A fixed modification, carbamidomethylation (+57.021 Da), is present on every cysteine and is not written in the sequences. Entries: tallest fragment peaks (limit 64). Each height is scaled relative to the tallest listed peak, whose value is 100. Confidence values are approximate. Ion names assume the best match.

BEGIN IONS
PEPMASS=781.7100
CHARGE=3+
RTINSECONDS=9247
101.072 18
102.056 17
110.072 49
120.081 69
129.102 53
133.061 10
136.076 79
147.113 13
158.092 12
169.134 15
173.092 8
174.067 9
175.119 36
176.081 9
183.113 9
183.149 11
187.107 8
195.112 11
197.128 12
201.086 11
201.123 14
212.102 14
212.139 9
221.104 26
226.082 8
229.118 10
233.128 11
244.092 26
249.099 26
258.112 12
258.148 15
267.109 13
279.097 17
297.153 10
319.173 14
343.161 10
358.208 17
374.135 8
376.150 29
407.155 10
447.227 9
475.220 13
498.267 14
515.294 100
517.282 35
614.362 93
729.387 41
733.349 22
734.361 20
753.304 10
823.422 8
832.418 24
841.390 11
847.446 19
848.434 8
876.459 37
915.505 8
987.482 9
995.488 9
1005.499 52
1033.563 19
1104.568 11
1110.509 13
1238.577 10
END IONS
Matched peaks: 515.294 [y5] | 614.362 [y6] | 136.076 [imm(Y)] | 120.081 [imm(F)] | 1005.499 [y9] | 729.387 [y7] | 876.459 [y8] | 175.119 [y1] | 376.150 [internal PYD] | 244.092 [internal DQ] | 832.418 [b7] | 733.349 [b6] | 101.072 [imm(Q)] | 102.056 [imm(E)] | 279.097 [internal YD] | 358.208 [b3] | 169.134 [internal VP-CO] | 258.148 [y5^2] | 498.267 [y5-NH3] | 319.173 [y3] | 201.123 [internal VE-CO] | 1110.509 [b9] | 475.220 [internal PYDV] | 197.128 [internal VP] | 158.092 [y1-NH3] | 1104.568 [y10] | 753.304 [internal PYDVYD] | 229.118 [internal VE] | 343.161 [internal DQV] | 1238.577 [b10] | 407.155 [internal YDQ] | 987.482 [y9-H2O] | 212.139 [b2-H2O] | 995.488 [b8]
Peptide: KTQPYDVYDQVEFDVPVGSR as its M+1 isotope - low; or KTQPYDVYDQ[+0.9840]VEFDVPVGSR - very low
The extra dalton could be deamidation or an isotope peak.
Protein: NADH dehydrogenase [ubiquinone] iron-sulfur protein 2, mitochondrial (NDUFS2, O75306) | Position in protein: 304-323 | Taxon: Homo sapiens | Precursor neutral mass: 2342.108 Da (M+1 peak)

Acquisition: Sample organism: Homo sapiens. Experimental condition: material: peripheral blood mononuclear cells; treatment: inflammatory stimulation; extract: cytoplasmic protein fraction; method: Q Exactive, shotgun LC-MS/MS. For digestion, trypsin was used. For these spectra the fragmentation method was HCD.